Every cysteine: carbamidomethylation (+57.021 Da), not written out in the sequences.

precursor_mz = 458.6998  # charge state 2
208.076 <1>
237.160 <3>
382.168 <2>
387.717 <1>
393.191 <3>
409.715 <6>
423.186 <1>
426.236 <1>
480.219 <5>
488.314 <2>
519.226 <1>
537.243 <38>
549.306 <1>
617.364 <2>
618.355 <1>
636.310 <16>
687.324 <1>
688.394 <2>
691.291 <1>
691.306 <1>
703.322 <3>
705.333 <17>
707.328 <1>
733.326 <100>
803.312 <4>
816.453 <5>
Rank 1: LS[Phospho]VGSSMR
Confidence: 99%
Alternatives: none
PTMs: phosphorylation on S2
Error: -3.8 ppm
Bond coverage: 5 of 7
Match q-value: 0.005
Precursor neutral mass: 915.385 Da
Stretches of unproven order: S6-R8
Interpreted peaks: y3 at 393.191; parent-H3PO4++ at 409.715; b5-H3PO4 at 426.236; y4 at 480.219; y5-H2O at 519.226; y5 at 537.243; y6 at 636.310; y7-H3PO4 at 705.333; y7 at 803.312

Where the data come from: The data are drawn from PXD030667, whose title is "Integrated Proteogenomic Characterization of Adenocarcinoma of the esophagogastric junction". Sample origin: Homo sapiens. Proteolytic enzyme: trypsin. Which instrument? autoflex.